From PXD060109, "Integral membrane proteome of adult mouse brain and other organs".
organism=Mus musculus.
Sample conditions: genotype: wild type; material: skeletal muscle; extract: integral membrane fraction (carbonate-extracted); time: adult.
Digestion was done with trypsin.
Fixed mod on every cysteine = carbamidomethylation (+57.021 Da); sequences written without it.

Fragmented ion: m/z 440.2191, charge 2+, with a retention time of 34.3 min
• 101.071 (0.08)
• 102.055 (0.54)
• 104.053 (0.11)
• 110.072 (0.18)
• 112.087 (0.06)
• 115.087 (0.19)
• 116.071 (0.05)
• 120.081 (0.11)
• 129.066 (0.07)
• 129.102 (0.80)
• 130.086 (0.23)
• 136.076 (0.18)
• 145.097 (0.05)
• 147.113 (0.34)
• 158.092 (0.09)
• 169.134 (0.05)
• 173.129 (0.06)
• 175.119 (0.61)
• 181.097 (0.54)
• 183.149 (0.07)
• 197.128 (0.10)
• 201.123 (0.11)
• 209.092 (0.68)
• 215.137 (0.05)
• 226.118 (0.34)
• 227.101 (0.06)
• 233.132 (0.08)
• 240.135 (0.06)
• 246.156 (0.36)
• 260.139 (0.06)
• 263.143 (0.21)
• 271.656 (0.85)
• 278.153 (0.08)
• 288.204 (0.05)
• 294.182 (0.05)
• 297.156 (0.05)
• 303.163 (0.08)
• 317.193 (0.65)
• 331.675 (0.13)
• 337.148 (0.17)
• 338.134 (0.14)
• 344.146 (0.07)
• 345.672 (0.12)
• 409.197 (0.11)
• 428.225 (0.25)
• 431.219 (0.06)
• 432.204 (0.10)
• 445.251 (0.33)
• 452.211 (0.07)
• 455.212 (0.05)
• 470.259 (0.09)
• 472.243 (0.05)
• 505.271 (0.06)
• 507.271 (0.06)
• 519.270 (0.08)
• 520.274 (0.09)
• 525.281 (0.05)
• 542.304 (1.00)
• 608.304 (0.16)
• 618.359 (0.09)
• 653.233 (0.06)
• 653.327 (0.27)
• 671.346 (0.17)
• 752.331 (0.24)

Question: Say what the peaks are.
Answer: y1 at 175.119, y2 at 246.156, y3 at 317.193, y4 at 445.251, y5 at 542.304, y5^2 at 271.656, y6 at 671.346, b2 at 209.092, b3 at 338.134, y1-17 at 158.092, y4-17 at 428.225, y5-17 at 525.281, y5-17^2 at 263.143, a2 at 181.097, internal PQ at 226.118, internal PE at 227.101, internal PQA at 297.156, internal PEPQ at 452.211, immonium Q at 101.071, immonium E at 102.055, immonium R-17 at 112.087

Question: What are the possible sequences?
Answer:
- [Gln->pyro-Glu]-QPEPQAAR	0.99

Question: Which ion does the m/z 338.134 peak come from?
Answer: Ion: b3. m/z: 338.134. Corresponds to the first 3 residues (QPE), charge 1+.